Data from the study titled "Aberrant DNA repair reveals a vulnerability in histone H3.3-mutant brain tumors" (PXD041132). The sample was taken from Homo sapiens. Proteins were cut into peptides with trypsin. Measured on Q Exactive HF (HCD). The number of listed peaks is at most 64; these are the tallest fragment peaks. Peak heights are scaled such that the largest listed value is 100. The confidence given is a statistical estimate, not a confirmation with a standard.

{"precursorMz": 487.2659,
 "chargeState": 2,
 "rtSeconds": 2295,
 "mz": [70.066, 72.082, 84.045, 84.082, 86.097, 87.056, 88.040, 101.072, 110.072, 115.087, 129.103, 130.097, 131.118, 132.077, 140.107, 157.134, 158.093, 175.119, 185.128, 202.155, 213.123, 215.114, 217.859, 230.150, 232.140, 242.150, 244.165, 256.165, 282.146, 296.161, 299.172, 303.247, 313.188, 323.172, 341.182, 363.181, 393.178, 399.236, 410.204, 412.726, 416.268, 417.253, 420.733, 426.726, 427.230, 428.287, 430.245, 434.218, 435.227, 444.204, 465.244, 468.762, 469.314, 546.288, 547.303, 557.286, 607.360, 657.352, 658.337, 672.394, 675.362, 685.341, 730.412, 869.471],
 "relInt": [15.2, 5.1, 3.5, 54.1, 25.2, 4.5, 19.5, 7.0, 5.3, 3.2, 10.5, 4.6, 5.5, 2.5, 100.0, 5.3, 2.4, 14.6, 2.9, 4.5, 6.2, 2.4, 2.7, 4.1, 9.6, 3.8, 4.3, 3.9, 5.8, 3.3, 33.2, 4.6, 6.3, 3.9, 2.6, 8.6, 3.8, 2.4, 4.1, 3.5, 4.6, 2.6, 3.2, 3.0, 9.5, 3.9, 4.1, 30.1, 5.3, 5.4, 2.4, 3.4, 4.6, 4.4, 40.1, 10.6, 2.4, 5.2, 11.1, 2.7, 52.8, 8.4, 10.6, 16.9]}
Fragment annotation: y1 +R = 175.119 | y2 +G = 232.140 | y3 +M = 363.181 | y4 +A = 434.218 | y5 +I = 547.303 | y6 +Q = 675.362 | y7^2 +K[Propionyl] = 430.245 | b2 +NK[Propionyl] = 299.172 | b3 +Q = 427.230 | y1-NH3 = 158.093 | y2-NH3 = 215.114 | y6-NH3 = 658.337 | b2-NH3 = 282.146 | b3-NH3 = 410.204 | a1 = 87.056 | a3 = 399.236 | internal-QIA = 313.188 | imm(Q-NH3) = 84.045 | imm(L/I) = 86.097 | imm(Q) = 101.072
Best candidate: NK[Propionyl]QIAMGR
Confidence in the match: 90%
Other possibilities: none in contention
PTMs: propionylation on K2
Elemental formula: C40H72N14O12S
Calculated monoisotopic mass: 972.5175 Da
Matched intensity: 42%
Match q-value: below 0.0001
Protein match: Cytohesin-3 (CYTH3, O43739)
Location: 67-74
Neutral mass: 972.517 Da
Order taken from the database: none